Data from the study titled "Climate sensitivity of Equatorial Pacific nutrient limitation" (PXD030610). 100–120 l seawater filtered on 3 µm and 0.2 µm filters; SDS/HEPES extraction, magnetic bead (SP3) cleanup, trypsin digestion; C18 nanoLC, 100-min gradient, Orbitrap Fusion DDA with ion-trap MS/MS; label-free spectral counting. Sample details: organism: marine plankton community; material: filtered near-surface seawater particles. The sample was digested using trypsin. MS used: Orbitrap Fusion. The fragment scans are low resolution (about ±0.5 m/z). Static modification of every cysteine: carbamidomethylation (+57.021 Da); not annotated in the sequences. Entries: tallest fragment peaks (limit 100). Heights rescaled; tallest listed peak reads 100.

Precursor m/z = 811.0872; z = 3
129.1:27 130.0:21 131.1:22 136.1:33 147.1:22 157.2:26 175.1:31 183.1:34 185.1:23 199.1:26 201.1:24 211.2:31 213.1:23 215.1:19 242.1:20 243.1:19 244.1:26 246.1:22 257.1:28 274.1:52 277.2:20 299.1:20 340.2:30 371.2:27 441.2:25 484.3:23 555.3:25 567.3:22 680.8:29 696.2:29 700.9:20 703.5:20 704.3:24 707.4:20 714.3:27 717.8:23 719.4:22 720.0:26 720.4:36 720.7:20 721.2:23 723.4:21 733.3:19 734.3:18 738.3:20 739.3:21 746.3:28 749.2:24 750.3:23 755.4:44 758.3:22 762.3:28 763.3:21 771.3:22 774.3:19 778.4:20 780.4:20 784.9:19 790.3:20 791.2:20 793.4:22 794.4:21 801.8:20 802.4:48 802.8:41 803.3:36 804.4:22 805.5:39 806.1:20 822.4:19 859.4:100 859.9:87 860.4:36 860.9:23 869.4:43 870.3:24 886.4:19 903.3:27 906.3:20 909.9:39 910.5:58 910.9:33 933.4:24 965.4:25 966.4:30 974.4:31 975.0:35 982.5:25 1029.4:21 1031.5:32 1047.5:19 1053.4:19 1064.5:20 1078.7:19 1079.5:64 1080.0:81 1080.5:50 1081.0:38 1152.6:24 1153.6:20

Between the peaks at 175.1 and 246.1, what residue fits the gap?
They sit 71.0 apart, and that matches alanine (A) (residue mass 71.0).

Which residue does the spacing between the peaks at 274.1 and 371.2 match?
The interval measures 97.1 and matches proline (P), residue mass 97.1.

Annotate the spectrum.
175.1 y1 | 246.1 y2 | 555.3 y5 | 755.4 y7 | 869.4 y8 | 982.5 y9 | 1152.6 y11 | 717.8 y14^2 | 746.3 y15^2 | 859.4 y17^2 | 910.5 y18^2 | 1031.5 y20^2 | 1080.0 y21^2 | 720.4 y21^3 | 274.1 b2 | 371.2 b3 | 714.3 b6 | 793.4 b7-18 | 484.3 y4 or b4 | 974.4 y19^2 or b19^2 | 870.3 y8 iso1 | 1153.6 y11 iso1

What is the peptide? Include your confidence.
LCPIETPEGPNAGLINSLATHAR 0.99

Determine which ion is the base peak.
Ion y17^2 is the peak at m/z 859.4: the last 17 residues (PEGPNAGLINSLATHAR), charge 2+.